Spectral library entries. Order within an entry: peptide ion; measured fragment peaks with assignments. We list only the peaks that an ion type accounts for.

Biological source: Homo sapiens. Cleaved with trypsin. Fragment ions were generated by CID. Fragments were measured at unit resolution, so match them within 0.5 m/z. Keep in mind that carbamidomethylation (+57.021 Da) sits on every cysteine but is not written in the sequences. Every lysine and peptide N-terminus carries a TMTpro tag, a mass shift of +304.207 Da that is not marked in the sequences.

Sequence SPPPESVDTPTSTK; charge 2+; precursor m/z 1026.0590
pic 392.25 / 21 b1
pic 451.31 / 5 y1
pic 639.37 / 5 y3
pic 722.36 / 11 y4-H2O
pic 733.35 / 4 y11++
pic 781.91 / 9 y12++
pic 812.45 / 5 b5
pic 821.42 / 7 y13-H2O++
pic 830.41 / 100 y13++
pic 837.56 / 32 y5
pic 838.56 / 4 y5 13C
pic 938.54 / 39 y6
pic 939.46 / 8 y6 13C
pic 998.49 / 6 b7
pic 1017.03 / 9 p-H2O++
pic 1053.57 / 10 y7
pic 1113.59 / 26 b8
pic 1114.61 / 4 b8 13C
pic 1214.59 / 10 b9
pic 1239.63 / 8 y9
pic 1465.75 / 9 y11
pic 1562.82 / 6 y12
pic 1641.87 / 3 y13-H2O
pic 1659.90 / 43 y13
pic 1660.86 / 21 y13 13C
Estimated confidence: 99%